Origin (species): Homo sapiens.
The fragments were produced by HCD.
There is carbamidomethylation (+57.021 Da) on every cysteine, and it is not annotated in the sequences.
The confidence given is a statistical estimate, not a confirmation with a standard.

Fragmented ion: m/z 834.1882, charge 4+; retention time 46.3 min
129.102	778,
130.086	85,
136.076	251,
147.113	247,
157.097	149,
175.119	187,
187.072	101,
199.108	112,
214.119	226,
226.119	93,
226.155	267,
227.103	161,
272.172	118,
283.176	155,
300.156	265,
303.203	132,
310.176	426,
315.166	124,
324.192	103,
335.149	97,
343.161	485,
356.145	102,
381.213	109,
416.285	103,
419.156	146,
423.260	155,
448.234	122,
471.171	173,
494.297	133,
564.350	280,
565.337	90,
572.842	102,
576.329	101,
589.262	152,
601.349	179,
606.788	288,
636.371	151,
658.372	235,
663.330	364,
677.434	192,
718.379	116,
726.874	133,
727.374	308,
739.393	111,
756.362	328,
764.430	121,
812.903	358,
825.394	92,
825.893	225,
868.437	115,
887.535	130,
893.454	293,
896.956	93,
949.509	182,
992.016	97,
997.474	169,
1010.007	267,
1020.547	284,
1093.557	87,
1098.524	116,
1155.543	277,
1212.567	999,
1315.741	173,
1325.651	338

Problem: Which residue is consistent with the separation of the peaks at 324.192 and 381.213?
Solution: The spacing of 57.021 matches glycine (G), whose residue mass is 57.021.

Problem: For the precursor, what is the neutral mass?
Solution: 3332.724 Da, from (m/z − 1.00728) × 4.

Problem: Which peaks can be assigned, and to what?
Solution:
m/z 129.102: y1-H2O
m/z 310.176: y2
m/z 893.454: b17++
m/z 1020.547: y10
m/z 1010.007: y19++
m/z 136.076: Imm-Y
m/z 147.113: y1
m/z 658.372: b13++
m/z 214.119: internal AAA
m/z 949.509: y9
m/z 601.349: b12++
m/z 1315.741: b13
m/z 471.171: internal PEED
m/z 283.176: internal GPK
m/z 423.260: y3
m/z 636.371: y6
m/z 494.297: y4
m/z 887.535: b9
m/z 315.166: internal KEG
m/z 764.430: y7
m/z 718.379: y14++
m/z 381.213: b4
m/z 324.192: b3
m/z 356.145: internal PEE
m/z 572.842: b11++
m/z 992.016: b19-NH3++
m/z 896.956: y17++
m/z 565.337: y5
m/z 1093.557: b21++
m/z 130.086: y1-NH3

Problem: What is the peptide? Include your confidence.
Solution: {"[-17.0265]-QVLGPKPALKEGNPEEDLTADKANAQAAALYK": 0.99}